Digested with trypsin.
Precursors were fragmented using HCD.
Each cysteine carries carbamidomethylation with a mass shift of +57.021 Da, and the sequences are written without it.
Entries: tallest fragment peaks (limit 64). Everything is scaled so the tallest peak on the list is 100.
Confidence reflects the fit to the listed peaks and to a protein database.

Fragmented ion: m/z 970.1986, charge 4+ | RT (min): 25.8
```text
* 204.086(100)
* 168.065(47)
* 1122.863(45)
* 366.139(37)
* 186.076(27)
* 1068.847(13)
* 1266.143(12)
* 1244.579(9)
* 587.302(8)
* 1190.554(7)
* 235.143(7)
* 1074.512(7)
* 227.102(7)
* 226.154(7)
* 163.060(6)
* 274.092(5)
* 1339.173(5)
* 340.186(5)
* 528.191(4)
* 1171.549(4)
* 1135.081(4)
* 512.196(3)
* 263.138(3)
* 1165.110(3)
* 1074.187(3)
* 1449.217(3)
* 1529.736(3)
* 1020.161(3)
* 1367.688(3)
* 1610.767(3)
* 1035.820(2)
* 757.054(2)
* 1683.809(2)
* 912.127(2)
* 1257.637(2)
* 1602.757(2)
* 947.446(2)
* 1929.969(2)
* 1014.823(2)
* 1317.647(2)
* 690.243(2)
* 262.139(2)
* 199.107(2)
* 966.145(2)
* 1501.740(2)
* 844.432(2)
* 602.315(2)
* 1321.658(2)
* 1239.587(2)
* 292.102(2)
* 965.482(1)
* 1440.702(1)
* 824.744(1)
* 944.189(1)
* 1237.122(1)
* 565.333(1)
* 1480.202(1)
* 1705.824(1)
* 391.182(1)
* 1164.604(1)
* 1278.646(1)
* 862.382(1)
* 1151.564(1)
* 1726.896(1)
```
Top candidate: VYPELPKPSISSNNSKPVEDK carrying about 1550 Da of N-glycan of unsettled composition
Match probability: 90%
Peak annotations:
168.065 HexNAc-2H2O oxonium
186.076 HexNAc-H2O oxonium
199.107 internal PE-28
204.086 HexNAc oxonium
226.154 internal PK
227.102 internal PE
235.143 a2
262.139 y2
263.138 b2
340.186 internal PEL
366.139 HexHexNAc oxonium
391.182 y3
512.196 HexHexNAcFuc oxonium
528.191 Hex2HexNAc oxonium
565.333 internal PELPK
587.302 y5
602.315 b5
844.432 Y1^3
912.127 Y2^3
966.145 Y3^3
1020.161 Y4^3
1074.187 Y5^3
1074.512 Y5^3 iso1
1164.604 Y0^2
1165.110 Y0^2 iso1
1266.143 Y1^2
1317.647 y12
1339.173 Y1+Fuc^2
1367.688 Y2^2
1440.702 Y2+Fuc^2
1501.740 y14
1529.736 Y4^2
1610.767 Y5^2
1726.896 y16